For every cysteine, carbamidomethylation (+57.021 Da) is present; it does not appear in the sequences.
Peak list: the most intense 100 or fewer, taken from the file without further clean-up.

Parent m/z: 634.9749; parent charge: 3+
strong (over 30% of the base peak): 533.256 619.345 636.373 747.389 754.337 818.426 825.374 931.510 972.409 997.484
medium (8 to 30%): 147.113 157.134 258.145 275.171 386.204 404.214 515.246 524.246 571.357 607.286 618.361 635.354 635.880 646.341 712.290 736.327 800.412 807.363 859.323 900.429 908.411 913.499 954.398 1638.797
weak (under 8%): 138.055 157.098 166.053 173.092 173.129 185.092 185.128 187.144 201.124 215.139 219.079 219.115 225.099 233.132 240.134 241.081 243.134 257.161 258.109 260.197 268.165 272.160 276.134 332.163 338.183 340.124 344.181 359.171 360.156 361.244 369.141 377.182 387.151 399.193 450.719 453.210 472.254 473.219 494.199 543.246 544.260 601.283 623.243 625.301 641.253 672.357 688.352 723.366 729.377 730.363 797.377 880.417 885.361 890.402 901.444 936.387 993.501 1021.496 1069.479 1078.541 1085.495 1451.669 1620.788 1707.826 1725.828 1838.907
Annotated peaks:
147.113 → y1
275.171 → y2
404.214 → y3
533.256 → y4
646.341 → y5
747.389 → y6
818.426 → y7
931.510 → y8
1078.541 → y9
201.124 → b2
338.183 → b3
453.210 → b4
524.246 → b5
754.337 → b7
825.374 → b8
972.409 → b9
1085.495 → b10
543.246 → b10^2
257.161 → y2-18
258.145 → y2-17
386.204 → y3-18
515.246 → y4-18
729.377 → y6-18
730.363 → y6-17
800.412 → y7-18
913.499 → y8-18
1638.797 → y15-64
1725.828 → y16-64
607.286 → b6-18
736.327 → b7-18
807.363 → b8-18
908.411 → b9-64
954.398 → b9-18
1021.496 → b10-64
173.129 → a2
797.377 → a8
157.134 → internal LA-28
173.092 → internal AT
185.128 → internal LA
187.144 → internal TI-28
215.139 → internal TI
219.079 → internal AM[Oxidation]
225.099 → internal SH
243.134 → internal IE
258.109 → internal EQ
332.163 → internal AM[Oxidation]L
340.124 → internal SHD
344.181 → internal TIE
369.141 → internal EEQ-18
387.151 → internal EEQ
Rank 1: ISHDATEAM[Oxidation]LATIEEQK
Conf.: 99%
Other possibilities: -
Molecular formula: C79H131N21O31S; Error: -0.6 ppm; Share of listed intensity explained: 67%; Bond coverage: 14 of 16; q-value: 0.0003; Source protein: Putative amino acid transporter (NVIE_026360, A0A060HP80); Protein positions: 566-582; Organism: Nitrososphaera viennensis; Order taken from the database: I1-S2, T6-E7

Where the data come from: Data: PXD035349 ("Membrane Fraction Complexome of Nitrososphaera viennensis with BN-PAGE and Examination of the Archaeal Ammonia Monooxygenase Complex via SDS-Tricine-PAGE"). The biological source of the sample is Nitrososphaera viennensis EN76. Experimental condition: strain: EN76; material: membrane fraction; medium: freshwater medium with ammonium chloride and pyruvate; setting: continuous bioreactor culture; extract: n-dodecyl-beta-D-maltoside solubilised membrane proteins, gel bands. Digestion was done with trypsin. Which instrument? Q Exactive HF. The peak lists were processed by MaxQuant, which moves fragments of known charge to their 1+ m/z.